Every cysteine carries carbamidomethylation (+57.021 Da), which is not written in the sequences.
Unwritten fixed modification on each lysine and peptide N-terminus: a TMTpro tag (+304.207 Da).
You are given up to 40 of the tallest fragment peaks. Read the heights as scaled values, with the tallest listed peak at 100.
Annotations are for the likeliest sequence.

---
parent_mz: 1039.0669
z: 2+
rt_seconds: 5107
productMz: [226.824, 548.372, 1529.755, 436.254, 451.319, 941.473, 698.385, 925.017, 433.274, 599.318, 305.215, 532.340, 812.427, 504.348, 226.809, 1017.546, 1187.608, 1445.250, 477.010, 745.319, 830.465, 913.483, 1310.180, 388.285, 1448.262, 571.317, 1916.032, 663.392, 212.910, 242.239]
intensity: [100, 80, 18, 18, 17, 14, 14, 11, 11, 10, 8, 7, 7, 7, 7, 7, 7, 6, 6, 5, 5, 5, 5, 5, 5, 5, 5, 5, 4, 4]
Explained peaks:
| m/z | ion |
|---|---|
| 548.372 | y(2) |
| 1529.755 | b(11) |
| 436.254 | b(1) |
| 451.319 | y(1) |
| 941.473 | b(5) |
| 698.385 | b(3) |
| 599.318 | b(2) |
| 305.215 | tag ion |
| 812.427 | b(4) |
| 1187.608 | b(7) |
| 571.317 | a(2) |
| 663.392 | y(3) |
First choice: MYVNEVFGGLDPK
Posterior probability: 0.99
PTMs: only the fixed ones
Chemical formula: C83[13C]14H151N17[15N]4O26S
Calculated mass: 2076.1211 Da
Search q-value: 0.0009
From protein: GTP cyclohydrolase 1 (folE, Q6MK87)
Species: Bdellovibrio bacteriovorus
Observed mass: 2076.119 Da

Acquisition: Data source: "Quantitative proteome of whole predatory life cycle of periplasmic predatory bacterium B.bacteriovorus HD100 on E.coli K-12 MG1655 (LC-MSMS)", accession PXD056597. The biological source of the sample is Bdellovibrio bacteriovorus HD100. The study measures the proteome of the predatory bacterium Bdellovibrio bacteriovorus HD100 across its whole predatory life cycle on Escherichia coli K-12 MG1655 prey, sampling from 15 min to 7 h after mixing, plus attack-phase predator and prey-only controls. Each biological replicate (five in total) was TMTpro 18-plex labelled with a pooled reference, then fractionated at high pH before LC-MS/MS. Cell pellets boiled in SDS/DTT, SP3 cleanup, trypsin digestion, TMTpro 18-plex labelling with pooled reference, high-pH reversed-phase prefractionation into 9 pools, nano-LC C18 DDA on Orbitrap with HCD. Recorded for this sample: strain: HD100 and K-12 MG1655; material: cell pellet; genotype: wild type; medium: Ca/HEPES buffer. Proteins were proteolysed with trypsin. The measurements were made on Orbitrap Fusion Lumos.